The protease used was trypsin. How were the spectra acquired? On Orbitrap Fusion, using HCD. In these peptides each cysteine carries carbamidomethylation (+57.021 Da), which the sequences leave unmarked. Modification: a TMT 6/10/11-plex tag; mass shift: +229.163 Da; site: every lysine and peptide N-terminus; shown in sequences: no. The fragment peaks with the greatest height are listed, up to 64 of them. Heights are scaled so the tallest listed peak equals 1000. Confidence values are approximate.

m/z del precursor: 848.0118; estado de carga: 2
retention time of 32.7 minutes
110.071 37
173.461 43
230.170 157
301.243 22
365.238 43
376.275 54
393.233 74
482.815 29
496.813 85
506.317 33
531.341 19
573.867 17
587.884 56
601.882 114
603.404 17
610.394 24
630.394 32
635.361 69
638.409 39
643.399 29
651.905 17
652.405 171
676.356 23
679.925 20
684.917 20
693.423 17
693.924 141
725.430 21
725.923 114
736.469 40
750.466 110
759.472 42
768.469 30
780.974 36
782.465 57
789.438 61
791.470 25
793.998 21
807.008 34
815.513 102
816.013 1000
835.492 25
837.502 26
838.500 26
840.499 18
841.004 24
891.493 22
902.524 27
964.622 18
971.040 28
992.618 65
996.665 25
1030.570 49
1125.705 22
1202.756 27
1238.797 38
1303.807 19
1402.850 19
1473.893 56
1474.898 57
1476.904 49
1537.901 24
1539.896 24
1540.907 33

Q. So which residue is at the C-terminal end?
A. L/I = leucine or isoleucine.

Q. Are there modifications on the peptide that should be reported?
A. Yes. Reportable: oxidation on M8.

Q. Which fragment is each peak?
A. y9(2+) (651.905), b1 +Y (393.233), b2 +L (506.317), b3 +E (635.361), b4 +K (992.618), b6 +PI (1202.756), b6(2+) (601.882), b7 +T (1303.807), b7(2+) (652.405), b8(2+) +M[Oxidation] (725.923), b9(2+) +L (782.465), y7-CH4SO (996.665), y8-CH4SO (1125.705), y9-CH4SO (1238.797), b7-H2O(2+) (643.399), a1 (365.238), a4 (964.622), p-CH4SO(2+) (816.013), intact tag (230.170)

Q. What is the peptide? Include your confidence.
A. YLEKPITM[Oxidation]LL (confidence 99%)

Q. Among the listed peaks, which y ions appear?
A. y9.

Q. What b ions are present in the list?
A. b1, b2, b3, b4, b6, b7, b8 and b9.